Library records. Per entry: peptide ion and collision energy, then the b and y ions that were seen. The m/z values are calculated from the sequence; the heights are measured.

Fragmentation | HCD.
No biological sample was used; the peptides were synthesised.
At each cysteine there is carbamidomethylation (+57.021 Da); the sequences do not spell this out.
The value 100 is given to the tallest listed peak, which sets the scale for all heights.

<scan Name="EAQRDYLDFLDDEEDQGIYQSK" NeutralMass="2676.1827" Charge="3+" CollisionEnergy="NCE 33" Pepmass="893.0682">
<mzs>147.113 181.605 234.145 362.203 382.172 485.247 496.228 525.267 569.762 600.274 638.351 695.372 763.337 823.431 876.421 938.458 991.448 1020.427 1067.500 1138.516 1196.543 1251.600 1311.570 1366.627 1426.597 1481.654 1610.697</mzs>
<intensities>9 5 37 17 1 5 5 57 2 7 6 25 12 8 22 20 100 2 14 43 7 16 7 11 14 8 3</intensities>
<annotation>"y1" "y3^2" "y2" "y3" "b6^2" "b4" "b8^2" "y4" "b9^2" "b5" "y5" "y6" "b6" "y7" "b7" "y8" "b8" "b17^2" "y9" "b9" "y10" "b10" "y11" "b11" "y12" "b12" "b13"</annotation>
</scan>

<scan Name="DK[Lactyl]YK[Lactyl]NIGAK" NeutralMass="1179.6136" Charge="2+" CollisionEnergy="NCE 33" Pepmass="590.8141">
<mzs>147.113 218.150 275.171 316.150 388.255 433.243 479.214 502.298 533.301 679.330 702.414 793.373 865.478 906.457 963.478</mzs>
<intensities>14 6 31 39 16 5 10 30 5 2 47 2 100 3 1</intensities>
<annotation>"y1" "y2" "y3" "b2" "y4" "y7^2" "b3" "y5" "y8^2" "b4" "y6" "b5" "y7" "b6" "b7"</annotation>
</scan>

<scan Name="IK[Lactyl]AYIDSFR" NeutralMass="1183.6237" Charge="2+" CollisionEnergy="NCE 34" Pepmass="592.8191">
<mzs>175.119 314.207 319.169 322.187 385.245 409.219 436.219 524.246 536.277 548.308 637.330 800.394 871.431 1071.547</mzs>
<intensities>14 18 1 1 9 21 1 10 3 1 13 32 100 24</intensities>
<annotation>"y1" "b2" "y5^2" "y2" "b3" "y3" "y7^2" "y4" "y8^2" "b4" "y5" "y6" "y7" "y8"</annotation>
</scan>

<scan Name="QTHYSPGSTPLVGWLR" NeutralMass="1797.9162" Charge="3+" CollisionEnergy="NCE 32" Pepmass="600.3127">
<mzs>175.119 230.114 288.203 386.175 420.758 429.691 471.282 474.282 480.215 528.741 530.236 531.304 543.309 591.835 617.268 630.372 635.351 743.456 771.342 785.412 840.509 858.374 941.557 959.422 1028.589 1169.559 1325.648</mzs>
<intensities>42 18 11 17 31 4 3 13 4 3 5 82 1 19 34 100 3 30 4 1 83 10 3 20 3 4 1</intensities>
<annotation>"y1" "b2" "y2" "b7^2" "y7^2" "b8^2" "y8^2" "y3" "b9^2" "b10^2" "b4" "y4" "y10^2" "y11^2" "b5" "y5" "y12^2" "y6" "b7" "y14^2" "y7" "b8" "y8" "b9" "y9" "b11" "b13"</annotation>
</scan>

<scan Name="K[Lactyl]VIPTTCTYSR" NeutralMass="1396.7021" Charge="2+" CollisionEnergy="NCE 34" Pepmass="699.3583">
<mzs>175.119 262.151 300.192 413.276 526.262 1098.525</mzs>
<intensities>39 3 100 29 5 3</intensities>
<annotation>"y1" "y2" "b2" "b3" "y4" "y9"</annotation>
</scan>

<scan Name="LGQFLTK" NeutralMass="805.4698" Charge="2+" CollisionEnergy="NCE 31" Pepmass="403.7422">
<mzs>147.113 171.113 248.160 299.171 318.689 347.200 361.245 446.240 508.313 559.324 636.372 693.393</mzs>
<intensities>38 22 25 2 2 2 11 5 21 1 13 100</intensities>
<annotation>"y1" "b2" "y2" "b3" "y5^2" "y6^2" "y3" "b4" "y4" "b5" "y5" "y6"</annotation>
</scan>

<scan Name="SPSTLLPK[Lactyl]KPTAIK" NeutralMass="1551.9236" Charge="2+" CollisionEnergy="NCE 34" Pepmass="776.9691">
<mzs>147.113 185.092 260.197 272.124 331.234 373.172 432.282 477.803 486.256 529.334 534.345 599.340 641.411 657.429 733.453 857.545 954.598 1067.682 1180.766 1281.814 1293.741 1368.846</mzs>
<intensities>6 12 4 4 2 8 2 10 19 32 2 8 2 10 2 4 100 31 9 3 2 8</intensities>
<annotation>"y1" "b2" "y2" "b3" "y3" "b4" "y4" "y8^2" "b5" "y5" "y9^2" "b6" "y11^2" "y6" "y13^2" "y7" "y8" "y9" "y10" "y11" "b12" "y12"</annotation>
</scan>

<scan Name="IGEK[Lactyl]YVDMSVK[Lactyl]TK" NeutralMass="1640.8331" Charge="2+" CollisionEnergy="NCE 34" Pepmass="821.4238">
<mzs>147.113 171.113 248.160 300.155 448.277 490.260 500.271 547.345 634.377 663.335 671.850 762.403 765.417 877.430 880.444 979.513 1142.576 1194.571 1342.692 1471.735 1528.756</mzs>
<intensities>13 19 19 19 72 2 32 18 38 7 4 3 43 3 86 97 100 3 20 2 11</intensities>
<annotation>"y1" "b2" "y2" "b3" "y3" "y8^2" "b4" "y4" "y5" "b5" "y10^2" "b6" "y6" "b7" "y7" "y8" "y9" "b10" "y10" "y11" "y12"</annotation>
</scan>

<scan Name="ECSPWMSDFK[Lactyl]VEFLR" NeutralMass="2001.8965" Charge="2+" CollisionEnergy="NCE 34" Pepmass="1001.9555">
<mzs>175.119 288.203 435.271 564.314 663.382 813.903 863.499 1010.567 1125.594 1212.626 1343.666 1529.746 1626.798 1713.830</mzs>
<intensities>43 12 25 25 20 3 16 61 29 100 86 25 36 12</intensities>
<annotation>"y1" "y2" "y3" "y4" "y5" "y12^2" "y6" "y7" "y8" "y9" "y10" "y11" "y12" "y13"</annotation>
</scan>

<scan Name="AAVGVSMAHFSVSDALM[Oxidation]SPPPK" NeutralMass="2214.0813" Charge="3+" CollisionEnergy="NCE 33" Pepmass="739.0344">
<mzs>143.081 147.113 171.113 242.150 244.166 299.171 341.218 398.240 438.271 616.312 672.339</mzs>
<intensities>43 95 20 39 43 31 38 54 100 38 32</intensities>
<annotation>"b2" "y1" "y3^2" "b3" "y2" "b4" "y3" "b5" "y4" "b7" "y6"</annotation>
</scan>

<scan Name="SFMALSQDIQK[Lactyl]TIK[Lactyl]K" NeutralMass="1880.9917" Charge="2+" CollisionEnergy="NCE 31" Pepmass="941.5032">
<mzs>147.113 235.108 347.229 366.148 437.185 460.313 550.269 559.327 561.361 723.414 758.933 761.477 768.392 880.387 889.535 993.471 1002.619 1117.646 1121.530 1245.705 1321.646 1332.737 1445.821 1516.858 1647.899</mzs>
<intensities>57 89 60 100 56 16 21 2 41 5 3 39 2 7 25 8 26 48 19 28 10 76 17 9 4</intensities>
<annotation>"y1" "b2" "y2" "b3" "b4" "y3" "b5" "y8^2" "y4" "y11^2" "y12^2" "y5" "b13^2" "b8" "y6" "b9" "y7" "y8" "b10" "y9" "b11" "y10" "y11" "y12" "y13"</annotation>
</scan>

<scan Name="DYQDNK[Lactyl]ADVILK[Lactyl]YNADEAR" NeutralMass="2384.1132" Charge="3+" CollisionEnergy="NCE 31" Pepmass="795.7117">
<mzs>175.119 246.156 279.098 375.199 407.156 419.688 454.193 490.226 511.707 519.746 522.183 561.263 576.288 632.830 636.226 674.325 675.306 836.342 838.369 907.379 1005.968 1022.406 1038.485 1054.019 1121.475 1135.550 1151.569 1234.559 1264.653 1347.643 1363.722 1478.749</mzs>
<intensities>30 16 7 18 4 2 1 12 3 8 3 21 12 1 11 1 52 10 100 6 3 9 44 2 10 2 25 11 5 5 4 2</intensities>
<annotation>"y1" "y2" "b2" "y3" "b3" "y7^2" "b7^2" "y4" "b8^2" "y8^2" "b4" "y5" "y9^2" "y10^2" "b5" "b11^2" "y6" "b6" "y7" "b7" "b16^2" "b8" "y8" "y17^2" "b9" "y18^2" "y9" "b10" "y10" "b11" "y11" "y12"</annotation>
</scan>

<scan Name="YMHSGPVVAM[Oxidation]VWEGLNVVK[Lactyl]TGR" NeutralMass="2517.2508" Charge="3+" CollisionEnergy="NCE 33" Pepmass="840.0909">
<mzs>175.119 232.140 333.188 432.170 436.210 471.729 519.202 533.304 545.246 576.224 594.781 632.373 731.441 752.342 772.345 780.852 845.484 871.413 894.416 942.450 958.568 1015.589 1089.486 1144.632 1188.554 1330.711 1374.633 1429.780 1503.676</mzs>
<intensities>14 14 25 9 6 18 6 36 12 6 3 52 20 3 22 4 54 27 3 29 17 100 30 68 26 44 4 10 2</intensities>
<annotation>"y1" "y2" "y3" "b3" "b8^2" "b9^2" "b4" "y4" "b10^2" "b5" "b11^2" "y5" "y6" "b13^2" "b7" "b14^2" "y7" "b8" "b16^2" "b9" "y8" "y9" "b10" "y10" "b11" "y11" "b12" "y12" "b13"</annotation>
</scan>

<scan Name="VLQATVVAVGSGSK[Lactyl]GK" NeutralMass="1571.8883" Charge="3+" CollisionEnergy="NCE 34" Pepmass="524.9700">
<mzs>147.113 204.134 213.160 318.172 341.218 396.217 404.250 412.255 491.282 513.303 548.304 612.372 635.336 692.357 711.440 782.477 791.426 862.463 961.531</mzs>
<intensities>8 9 15 4 7 4 11 3 8 7 23 14 26 100 10 5 19 18 5</intensities>
<annotation>"y1" "y2" "b2" "y6^2" "b3" "y8^2" "y3" "b4" "y4" "b5" "y5" "b6" "y6" "y7" "b7" "b8" "y8" "y9" "y10"</annotation>
</scan>